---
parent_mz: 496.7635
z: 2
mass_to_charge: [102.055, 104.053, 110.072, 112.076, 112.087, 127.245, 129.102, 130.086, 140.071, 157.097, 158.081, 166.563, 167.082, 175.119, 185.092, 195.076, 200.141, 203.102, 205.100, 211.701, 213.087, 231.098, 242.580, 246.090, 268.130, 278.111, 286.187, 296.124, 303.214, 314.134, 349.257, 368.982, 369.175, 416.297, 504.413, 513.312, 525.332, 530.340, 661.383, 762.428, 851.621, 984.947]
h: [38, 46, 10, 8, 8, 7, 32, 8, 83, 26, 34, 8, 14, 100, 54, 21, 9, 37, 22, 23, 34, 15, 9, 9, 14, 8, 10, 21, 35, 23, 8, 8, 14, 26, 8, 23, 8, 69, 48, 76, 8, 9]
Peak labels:
175.12 → y1 +R
303.21 → y2 +K
416.30 → y3 +I
530.34 → y4 +N
661.38 → y5 +M
762.43 → y6 +T
231.10 → b2 +ET
286.19 → y2-NH3
513.31 → y4-NH3
213.09 → b2-H2O
314.13 → b3-H2O
102.06 → a1
203.10 → a2
246.09 → internal MN
104.05 → imm(M)
112.09 → imm(R-NH3)
Candidates: {"ETTMNIKR": 0.99}
Elemental formula: C40H73N13O14S
Theoretical neutral mass: 991.5121 Da
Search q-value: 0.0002
Stretches of unproven order: E1-T2

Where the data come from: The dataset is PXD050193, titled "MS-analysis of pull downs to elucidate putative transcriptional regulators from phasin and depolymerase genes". Species of origin: Cupriavidus necator H16. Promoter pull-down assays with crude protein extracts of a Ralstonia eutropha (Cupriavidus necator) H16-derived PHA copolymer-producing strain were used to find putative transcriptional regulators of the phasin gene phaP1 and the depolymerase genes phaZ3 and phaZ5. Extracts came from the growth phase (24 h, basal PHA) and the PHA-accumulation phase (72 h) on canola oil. Recorded for this sample: strain: Re2058/pCB113 (derived from H16); material: promoter pull-down eluate from crude protein extract; medium: mineral salts medium with canola oil and urea; treatment: promoter DNA pull-down. Protease used: trypsin. Recorded on Q Exactive HF. Processing: isotope clusters collapsed and converted to charge 1; other peaks left as measured.